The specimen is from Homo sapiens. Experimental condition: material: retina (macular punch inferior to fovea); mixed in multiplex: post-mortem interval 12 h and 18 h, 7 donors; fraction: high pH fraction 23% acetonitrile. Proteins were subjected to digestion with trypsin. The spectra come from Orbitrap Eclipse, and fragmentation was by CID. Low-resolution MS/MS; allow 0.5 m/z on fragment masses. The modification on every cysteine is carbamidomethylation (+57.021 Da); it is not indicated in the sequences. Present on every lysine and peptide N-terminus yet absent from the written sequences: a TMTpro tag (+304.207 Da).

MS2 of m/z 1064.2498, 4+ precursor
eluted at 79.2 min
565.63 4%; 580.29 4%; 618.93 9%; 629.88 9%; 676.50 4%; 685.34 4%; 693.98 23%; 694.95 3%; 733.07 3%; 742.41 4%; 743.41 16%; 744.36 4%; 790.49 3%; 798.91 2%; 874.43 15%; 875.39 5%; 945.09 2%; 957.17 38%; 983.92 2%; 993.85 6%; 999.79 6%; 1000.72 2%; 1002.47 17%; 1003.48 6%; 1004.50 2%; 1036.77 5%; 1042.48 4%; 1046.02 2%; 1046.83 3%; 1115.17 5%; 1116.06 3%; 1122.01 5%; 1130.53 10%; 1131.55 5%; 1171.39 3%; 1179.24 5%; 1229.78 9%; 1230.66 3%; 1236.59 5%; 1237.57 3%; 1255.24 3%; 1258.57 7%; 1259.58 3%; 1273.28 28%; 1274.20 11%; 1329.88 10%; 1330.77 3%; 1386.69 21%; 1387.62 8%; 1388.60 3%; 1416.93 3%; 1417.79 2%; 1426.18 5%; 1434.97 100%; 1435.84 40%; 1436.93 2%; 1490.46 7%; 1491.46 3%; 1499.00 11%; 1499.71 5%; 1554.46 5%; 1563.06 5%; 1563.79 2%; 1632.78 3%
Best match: GSMYMQQQQPLLSTQDFNMAADIDPQNADVYHHR
Confidence: very strong
Elemental formula: C176[13C]7H278N50[15N]2O59S3; Calculated mass: 4252.9689 Da; Mass error: +0.3 ppm; Share of listed intensity explained: 69%; Bonds covered: 14 of 33; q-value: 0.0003; From protein: Mitochondrial import receptor subunit TOM70 (TOMM70, O94826); Location: 374-407; Protein's organism: Homo sapiens; Neutral mass: 4252.970 Da; Order not fixed by the main ion series: G1-M3, P10-L11, D16-F17, N18-D24, P25-R34
Peak assignments: 580.29 is b3; 618.93 is y10++; 629.88 is b8++; 693.98 is b9++; 743.41 is b4; 744.36 is b4 13C; 874.43 is b5; 875.39 is b5 13C; 957.17 is y25+++; 983.92 is y17++; 1002.47 is b6; 1003.48 is b6 13C; 1115.17 is y19++; 1130.53 is b7; 1131.55 is b7 13C; 1179.24 is y20++; 1229.78 is y21++; 1236.59 is y10; 1237.57 is y10 13C; 1258.57 is b8; 1259.58 is b8 13C; 1273.28 is y22++; 1329.88 is y23++; 1386.69 is b9; 1387.62 is b9 13C; 1434.97 is y25++; 1499.00 is y26++; 1632.78 is y14-H2O